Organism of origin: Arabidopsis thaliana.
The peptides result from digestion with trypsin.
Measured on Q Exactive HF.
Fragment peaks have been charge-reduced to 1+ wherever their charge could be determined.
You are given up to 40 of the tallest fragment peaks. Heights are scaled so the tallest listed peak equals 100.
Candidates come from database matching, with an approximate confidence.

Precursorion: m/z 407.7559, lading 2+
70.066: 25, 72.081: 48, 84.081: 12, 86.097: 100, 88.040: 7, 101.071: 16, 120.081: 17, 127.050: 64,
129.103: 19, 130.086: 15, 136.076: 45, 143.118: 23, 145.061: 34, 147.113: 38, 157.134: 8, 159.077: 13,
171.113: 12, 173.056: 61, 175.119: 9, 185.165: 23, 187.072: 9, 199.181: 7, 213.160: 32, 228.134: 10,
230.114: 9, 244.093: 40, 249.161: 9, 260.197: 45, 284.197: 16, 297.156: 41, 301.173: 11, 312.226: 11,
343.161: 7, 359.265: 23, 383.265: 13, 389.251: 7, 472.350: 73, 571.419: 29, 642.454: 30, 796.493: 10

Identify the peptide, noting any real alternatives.
GDAVIVIK
Chance of being right: 99%

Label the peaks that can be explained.
72.081 = immonium V; 84.081 = immonium K-NH3; 86.097 = immonium L/I; 88.040 = immonium D; 129.103 = y1-H2O; 130.086 = y1-NH3; 143.118 = internal-AV-CO; 145.061 = a2; 147.113 = y1; 159.077 = internal-DA-CO; 171.113 = internal-AV; 173.056 = b2; 185.165 = internal-VI-CO; 187.072 = internal-DA; 213.160 = internal-VI; 244.093 = b3; 260.197 = y2; 284.197 = internal-AVI; 312.226 = internal-VIV; 343.161 = b4; 359.265 = y3; 383.265 = internal-AVIV; 472.350 = y4; 571.419 = y5; 642.454 = y6